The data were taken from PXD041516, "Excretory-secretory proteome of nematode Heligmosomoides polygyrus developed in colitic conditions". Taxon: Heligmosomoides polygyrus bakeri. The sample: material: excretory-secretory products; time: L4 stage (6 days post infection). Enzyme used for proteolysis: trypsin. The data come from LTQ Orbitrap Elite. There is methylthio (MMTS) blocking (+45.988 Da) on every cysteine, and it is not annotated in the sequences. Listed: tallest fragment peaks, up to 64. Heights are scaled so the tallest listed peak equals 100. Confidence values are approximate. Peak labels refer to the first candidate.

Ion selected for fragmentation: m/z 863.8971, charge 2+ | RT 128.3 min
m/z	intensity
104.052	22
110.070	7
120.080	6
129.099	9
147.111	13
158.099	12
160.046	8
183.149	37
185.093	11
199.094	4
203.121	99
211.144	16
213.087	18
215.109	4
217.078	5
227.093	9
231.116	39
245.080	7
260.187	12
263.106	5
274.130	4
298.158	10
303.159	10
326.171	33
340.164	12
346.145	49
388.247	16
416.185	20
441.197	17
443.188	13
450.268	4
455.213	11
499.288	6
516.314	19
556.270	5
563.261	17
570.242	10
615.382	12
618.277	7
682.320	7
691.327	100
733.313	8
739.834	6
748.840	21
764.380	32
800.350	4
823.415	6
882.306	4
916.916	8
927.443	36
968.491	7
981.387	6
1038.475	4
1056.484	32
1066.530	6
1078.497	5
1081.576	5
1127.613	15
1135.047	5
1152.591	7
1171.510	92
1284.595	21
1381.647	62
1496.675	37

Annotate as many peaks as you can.
104.052 [M immonium], 147.111 [y1], 183.149 [internal PI-CO], 185.093 [internal DP-CO], 203.121 [a2], 211.144 [internal PI], 213.087 [internal DP], 231.116 [b2], 326.171 [internal DPI], 346.145 [b3], 441.197 [internal DPID], 455.213 [internal PIDE], 499.288 [y4-NH3], 516.314 [y4], 615.382 [y5], 618.277 [internal PIDEY], 682.320 [y11-H2O(2+)], 691.327 [y11(2+)], 739.834 [y12-H2O(2+)], 748.840 [y12(2+)], 764.380 [y6], 800.350 [b7], 927.443 [y7], 1038.475 [y8-H2O], 1056.484 [y8], 1171.510 [y9], 1284.595 [y10], 1381.647 [y11], 1496.675 [y12]

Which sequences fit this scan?
MVDPIDEYCVQQLK
Estimated confidence: secure, 99%

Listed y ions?
y1, y4, y5, y6, y7, y8, y9, y10, y11 and y12.

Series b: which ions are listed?
b2, b3 and b7.

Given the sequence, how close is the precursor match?
Since the calculated m/z is 863.8961, the error works out to +1.2 ppm.